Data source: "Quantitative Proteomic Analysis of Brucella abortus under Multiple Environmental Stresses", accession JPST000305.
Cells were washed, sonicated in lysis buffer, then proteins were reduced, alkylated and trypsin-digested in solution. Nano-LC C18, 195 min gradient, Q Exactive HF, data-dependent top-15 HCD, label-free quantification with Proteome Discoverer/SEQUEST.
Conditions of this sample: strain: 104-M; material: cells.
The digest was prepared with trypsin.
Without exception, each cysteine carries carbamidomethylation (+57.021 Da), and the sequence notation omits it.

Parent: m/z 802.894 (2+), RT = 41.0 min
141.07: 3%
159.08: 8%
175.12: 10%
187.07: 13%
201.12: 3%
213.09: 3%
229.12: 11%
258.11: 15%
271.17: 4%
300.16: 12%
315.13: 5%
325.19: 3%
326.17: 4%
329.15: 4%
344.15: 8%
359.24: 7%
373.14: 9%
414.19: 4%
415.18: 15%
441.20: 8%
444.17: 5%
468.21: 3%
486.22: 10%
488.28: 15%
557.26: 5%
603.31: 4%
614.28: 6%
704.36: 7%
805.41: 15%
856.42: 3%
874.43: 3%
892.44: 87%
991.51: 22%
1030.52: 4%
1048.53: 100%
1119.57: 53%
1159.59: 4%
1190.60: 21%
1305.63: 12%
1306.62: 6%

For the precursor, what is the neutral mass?
Neutral mass: 1603.773 Da; formula: (m/z − 1.00728) × 2.

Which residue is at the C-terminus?
Residue: arginine (R).

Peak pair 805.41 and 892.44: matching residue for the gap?
The spacing comes out at 87.03. That corresponds to serine (S), residue mass 87.03.

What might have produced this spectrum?
ADLDAAGVSTTDEAIR
Assignment confidence: 99%

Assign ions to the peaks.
{"1048.53": "y10", "892.44": "y8", "1119.57": "y11", "991.51": "y9", "1190.60": "y12", "805.41": "y7", "258.11": "internal DAA", "415.18": "b4", "488.28": "y4", "187.07": "b2", "300.16": "b3", "1305.63": "y13", "229.12": "internal DL", "175.12": "y1", "486.22": "b5", "344.15": "internal DLD", "359.24": "y3", "704.36": "y6", "614.28": "b7", "315.13": "internal DAAG", "557.26": "b6", "1030.52": "y10-H2O", "603.31": "y5", "468.21": "b5-H2O", "201.12": "internal DL-CO", "874.43": "y8-H2O"}

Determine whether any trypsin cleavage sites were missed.
None were missed.

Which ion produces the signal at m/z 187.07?
The identity of the m/z 187.07 peak is b2: the first 2 residues (AD), charge 1+.

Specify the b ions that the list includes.
b2, b3, b4, b5, b6 and b7.